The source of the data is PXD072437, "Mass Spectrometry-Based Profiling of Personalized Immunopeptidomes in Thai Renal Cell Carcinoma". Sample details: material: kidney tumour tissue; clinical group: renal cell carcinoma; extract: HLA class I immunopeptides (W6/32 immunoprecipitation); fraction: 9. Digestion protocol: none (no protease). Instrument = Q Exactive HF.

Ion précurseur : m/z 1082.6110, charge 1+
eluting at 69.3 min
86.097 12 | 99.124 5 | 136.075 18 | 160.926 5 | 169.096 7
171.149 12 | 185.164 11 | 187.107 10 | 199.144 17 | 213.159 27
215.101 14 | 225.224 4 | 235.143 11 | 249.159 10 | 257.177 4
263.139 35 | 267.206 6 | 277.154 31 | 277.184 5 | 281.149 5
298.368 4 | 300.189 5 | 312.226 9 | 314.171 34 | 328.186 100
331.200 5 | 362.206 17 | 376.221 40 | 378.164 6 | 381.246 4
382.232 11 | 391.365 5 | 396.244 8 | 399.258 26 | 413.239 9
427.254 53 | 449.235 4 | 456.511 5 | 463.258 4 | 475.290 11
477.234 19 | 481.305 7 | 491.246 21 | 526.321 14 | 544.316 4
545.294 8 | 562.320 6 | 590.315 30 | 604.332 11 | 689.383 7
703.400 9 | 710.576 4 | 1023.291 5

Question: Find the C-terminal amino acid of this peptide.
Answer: Tyrosine (Y).

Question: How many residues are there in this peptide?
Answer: 9 residues.

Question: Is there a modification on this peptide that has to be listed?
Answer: None.

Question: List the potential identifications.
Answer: VLDVVYLVY 99%

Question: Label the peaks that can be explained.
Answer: 86.097 is imm L/I, 136.075 is imm Y, 185.164 is a2, 213.159 is b2, 263.139 is y2-H2O, 281.149 is y2, 300.189 is a3, 314.171 is internal DVV, 328.186 is b3, 362.206 is internal VVY, 376.221 is y3-H2O, 399.258 is a4, 427.254 is b4, 475.290 is internal VVYL, 477.234 is internal DVVY, 526.321 is b5, 689.383 is b6

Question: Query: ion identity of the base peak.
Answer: The peak at m/z 328.186 belongs to b3, i.e. the first 3 residues (VLD), charge 1+.

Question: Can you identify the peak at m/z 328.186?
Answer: The ion b3 accounts for m/z 328.186: the first 3 residues (VLD), charge 1+.

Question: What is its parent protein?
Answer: Apolipoprotein L1 (APOL1, O14791), residues 346 to 354.